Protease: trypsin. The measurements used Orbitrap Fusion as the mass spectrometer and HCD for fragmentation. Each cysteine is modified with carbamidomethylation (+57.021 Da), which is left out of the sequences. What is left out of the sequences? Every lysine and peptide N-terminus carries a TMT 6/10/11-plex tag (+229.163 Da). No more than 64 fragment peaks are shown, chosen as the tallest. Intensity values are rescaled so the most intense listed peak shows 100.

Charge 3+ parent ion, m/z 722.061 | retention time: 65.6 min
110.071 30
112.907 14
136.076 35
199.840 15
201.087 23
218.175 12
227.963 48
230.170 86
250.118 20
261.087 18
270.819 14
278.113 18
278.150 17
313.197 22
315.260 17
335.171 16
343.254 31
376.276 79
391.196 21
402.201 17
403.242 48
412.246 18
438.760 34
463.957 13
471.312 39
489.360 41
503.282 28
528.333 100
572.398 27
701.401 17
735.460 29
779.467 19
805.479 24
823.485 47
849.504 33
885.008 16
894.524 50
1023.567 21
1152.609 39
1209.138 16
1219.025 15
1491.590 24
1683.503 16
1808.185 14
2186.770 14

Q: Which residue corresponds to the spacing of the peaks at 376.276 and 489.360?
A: Subtraction gives 113.084, which matches the residue mass of leucine or isoleucine (L/I) (113.084).

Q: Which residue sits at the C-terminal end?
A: Lysine, symbol K.

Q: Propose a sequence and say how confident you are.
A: LQGPPTAEEVNYM(ox)LK [99%]

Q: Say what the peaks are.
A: imm. Y (136.08) | int. AE (201.09) | cleaved tag (230.17) | int. NY-CO (250.12) | int. NY (278.11) | a1 (315.26) | b1 (343.25) | y1 (376.28) | b2 (471.31) | y2 (489.36) | b3 (528.33) | y3-CH4SO (572.40) | y4-CH4SO (735.46) | b6-H2O (805.48) | b6 (823.49) | y5-CH4SO (849.50) | b7 (894.52) | b8 (1023.57) | b9 (1152.61)